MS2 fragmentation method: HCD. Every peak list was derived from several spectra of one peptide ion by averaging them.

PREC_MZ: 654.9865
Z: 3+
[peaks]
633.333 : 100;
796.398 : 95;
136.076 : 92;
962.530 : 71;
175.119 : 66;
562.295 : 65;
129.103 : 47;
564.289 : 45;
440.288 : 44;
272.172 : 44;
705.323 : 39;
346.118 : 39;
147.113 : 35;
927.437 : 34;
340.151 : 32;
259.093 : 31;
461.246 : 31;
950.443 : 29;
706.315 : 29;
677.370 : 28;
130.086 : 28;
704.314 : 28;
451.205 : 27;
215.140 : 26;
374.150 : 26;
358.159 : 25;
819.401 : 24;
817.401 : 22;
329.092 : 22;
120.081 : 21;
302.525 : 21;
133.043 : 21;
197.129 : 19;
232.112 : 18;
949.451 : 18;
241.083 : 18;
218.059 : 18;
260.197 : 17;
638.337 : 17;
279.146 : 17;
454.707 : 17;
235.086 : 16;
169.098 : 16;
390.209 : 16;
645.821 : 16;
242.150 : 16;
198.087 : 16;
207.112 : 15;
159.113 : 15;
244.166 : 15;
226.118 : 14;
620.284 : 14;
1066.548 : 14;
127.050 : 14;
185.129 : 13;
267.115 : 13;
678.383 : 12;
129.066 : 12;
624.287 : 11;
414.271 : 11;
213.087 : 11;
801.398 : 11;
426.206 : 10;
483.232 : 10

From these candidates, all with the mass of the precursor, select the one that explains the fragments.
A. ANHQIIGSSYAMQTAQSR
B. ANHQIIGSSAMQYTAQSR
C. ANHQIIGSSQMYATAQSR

ANHQIIGSSQMYATAQSR, option C.

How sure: 99%
Ion assignments: {"136.076": "immonium Y", "175.119": "y(1)", "390.209": "y(3)", "451.205": "b(4)", "461.246": "y(4)", "562.295": "y(5)", "564.289": "b(5)", "633.333": "y(6)", "677.370": "b(6)", "678.383": "b(6) iso1", "796.398": "y(7)", "927.437": "y(8)"}